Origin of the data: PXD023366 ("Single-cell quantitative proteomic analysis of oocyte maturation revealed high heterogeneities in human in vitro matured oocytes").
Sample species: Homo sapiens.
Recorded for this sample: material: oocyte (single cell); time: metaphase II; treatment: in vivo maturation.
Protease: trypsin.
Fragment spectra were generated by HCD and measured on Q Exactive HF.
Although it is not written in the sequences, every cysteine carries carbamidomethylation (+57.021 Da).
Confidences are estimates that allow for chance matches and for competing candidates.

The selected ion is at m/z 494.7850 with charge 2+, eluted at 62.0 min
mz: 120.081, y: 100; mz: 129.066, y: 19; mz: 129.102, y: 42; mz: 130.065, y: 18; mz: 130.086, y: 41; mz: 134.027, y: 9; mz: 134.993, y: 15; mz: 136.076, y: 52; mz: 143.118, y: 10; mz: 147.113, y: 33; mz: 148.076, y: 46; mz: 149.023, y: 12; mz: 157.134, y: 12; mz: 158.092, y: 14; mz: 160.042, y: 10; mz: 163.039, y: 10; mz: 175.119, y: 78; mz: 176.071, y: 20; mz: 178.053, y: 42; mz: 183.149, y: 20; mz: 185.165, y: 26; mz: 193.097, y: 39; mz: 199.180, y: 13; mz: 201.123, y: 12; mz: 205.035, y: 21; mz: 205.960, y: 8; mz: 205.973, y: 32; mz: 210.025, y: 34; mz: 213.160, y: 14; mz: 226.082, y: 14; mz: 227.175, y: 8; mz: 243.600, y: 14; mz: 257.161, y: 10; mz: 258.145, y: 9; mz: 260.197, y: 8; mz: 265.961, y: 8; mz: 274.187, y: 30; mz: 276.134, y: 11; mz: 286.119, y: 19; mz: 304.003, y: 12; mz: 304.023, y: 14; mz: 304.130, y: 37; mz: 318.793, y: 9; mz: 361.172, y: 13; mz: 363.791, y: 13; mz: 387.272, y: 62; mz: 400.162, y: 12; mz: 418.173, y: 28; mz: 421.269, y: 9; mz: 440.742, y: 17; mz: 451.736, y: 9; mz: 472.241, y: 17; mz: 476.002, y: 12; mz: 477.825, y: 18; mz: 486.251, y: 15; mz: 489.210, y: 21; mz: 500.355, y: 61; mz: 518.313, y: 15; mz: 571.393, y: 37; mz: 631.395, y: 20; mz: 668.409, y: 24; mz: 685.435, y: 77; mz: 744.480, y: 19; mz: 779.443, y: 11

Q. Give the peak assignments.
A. 175.119 -> y1 +R, 274.187 -> y2 +V, 387.272 -> y3 +I, 500.355 -> y4 +I, 571.393 -> y5 +A, 201.123 -> b2 +LS, 258.145 -> b3 +G, 418.173 -> b4 +C, 489.210 -> b5 +A, 158.092 -> y1-NH3, 257.161 -> y2-NH3, 400.162 -> b4-H2O

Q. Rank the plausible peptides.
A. LSGCAIIVR
Probability correct: 0.99

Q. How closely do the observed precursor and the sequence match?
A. Theory gives m/z 494.7840; the error is then +1.9 ppm.